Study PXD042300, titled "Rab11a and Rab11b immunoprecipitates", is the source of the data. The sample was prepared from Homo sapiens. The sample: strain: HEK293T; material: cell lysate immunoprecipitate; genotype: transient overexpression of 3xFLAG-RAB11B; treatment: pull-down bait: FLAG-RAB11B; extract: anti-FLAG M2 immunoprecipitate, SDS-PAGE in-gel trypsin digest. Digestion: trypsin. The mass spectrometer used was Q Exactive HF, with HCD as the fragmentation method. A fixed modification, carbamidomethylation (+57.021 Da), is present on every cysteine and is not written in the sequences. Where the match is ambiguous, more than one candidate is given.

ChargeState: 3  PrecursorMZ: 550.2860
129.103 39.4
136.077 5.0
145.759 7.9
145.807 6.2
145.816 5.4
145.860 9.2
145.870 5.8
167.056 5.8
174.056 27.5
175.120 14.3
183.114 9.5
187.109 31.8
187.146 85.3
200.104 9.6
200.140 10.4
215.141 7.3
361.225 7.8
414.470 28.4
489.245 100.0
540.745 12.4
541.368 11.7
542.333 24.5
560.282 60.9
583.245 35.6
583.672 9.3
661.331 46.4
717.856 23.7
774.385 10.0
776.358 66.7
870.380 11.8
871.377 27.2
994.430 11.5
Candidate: TIKAQIW(+31.99)DTAGQER
Probability: 0.90
PTMs: dioxidation on W7
Monoisotopic mass: 1647.8216 Da
Precursor error: +8.8 ppm
Share of listed intensity explained: 60%
Bond coverage: 8 of 13
Neutral mass: 1647.836 Da
Residues the ladder does not order: T1-I2, K3-Q5, G11-E13
Assignments:
175.120: y1
187.146: a2
200.104: internal AQ
200.140: internal KA
215.141: b2
489.245: y4
542.333: b5
560.282: y5
661.331: y6
717.856: y12++
776.358: y7
994.430: y8